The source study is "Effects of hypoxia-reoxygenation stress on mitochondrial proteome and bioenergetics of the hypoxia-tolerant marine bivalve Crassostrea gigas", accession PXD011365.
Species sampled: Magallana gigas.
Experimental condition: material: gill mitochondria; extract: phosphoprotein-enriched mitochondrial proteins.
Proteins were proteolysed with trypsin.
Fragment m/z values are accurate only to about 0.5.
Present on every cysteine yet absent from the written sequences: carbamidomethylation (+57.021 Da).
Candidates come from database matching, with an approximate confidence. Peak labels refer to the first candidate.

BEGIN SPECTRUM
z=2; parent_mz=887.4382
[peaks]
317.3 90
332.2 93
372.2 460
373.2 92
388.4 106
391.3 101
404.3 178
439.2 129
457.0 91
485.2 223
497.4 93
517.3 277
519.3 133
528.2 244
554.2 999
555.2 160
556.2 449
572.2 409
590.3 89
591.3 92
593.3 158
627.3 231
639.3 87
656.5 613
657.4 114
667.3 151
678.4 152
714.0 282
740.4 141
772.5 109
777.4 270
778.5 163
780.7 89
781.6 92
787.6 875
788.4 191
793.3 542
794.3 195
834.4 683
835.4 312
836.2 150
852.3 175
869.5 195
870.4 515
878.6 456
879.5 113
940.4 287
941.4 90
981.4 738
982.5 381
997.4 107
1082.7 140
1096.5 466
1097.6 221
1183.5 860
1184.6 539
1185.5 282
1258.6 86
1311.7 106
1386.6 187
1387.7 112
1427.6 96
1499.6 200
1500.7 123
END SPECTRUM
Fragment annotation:
m/z 517.3: y4
m/z 777.4: y6 +PY
m/z 834.4: y7 +G
m/z 981.4: y8 +F
m/z 1096.5: y9 +D
m/z 1183.5: y10 +S
m/z 1311.7: y11 +K
m/z 656.5: y11(2+)
m/z 714.0: y12(2+) +D
m/z 787.6: y13(2+) +F
m/z 591.3: b5
m/z 678.4: b6 +S
m/z 793.3: b7 +D
m/z 940.4: b8 +F
m/z 997.4: b9 +G
m/z 1386.6: b12 +PYE
m/z 1499.6: b13 +I
m/z 878.6: prec-18(2+)
m/z 778.5: y6 13C
m/z 794.3: b7 13C
m/z 835.4: y7 13C
m/z 941.4: b8 13C
m/z 982.5: y8 13C
m/z 1097.6: y9 13C
m/z 1184.6: y10 13C
m/z 1387.7: b12 13C
m/z 1500.7: b13 13C
Leading candidate: SIFDKSDFGPYEIQK
Estimated confidence: firm, 99%
Other candidates: none close
Modified residues: none | Chemical formula: C82H120N18O26 | Intensity explained: 56% | Bond coverage: 11 of 14 | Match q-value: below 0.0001 | Precursor neutral mass: 1772.862 Da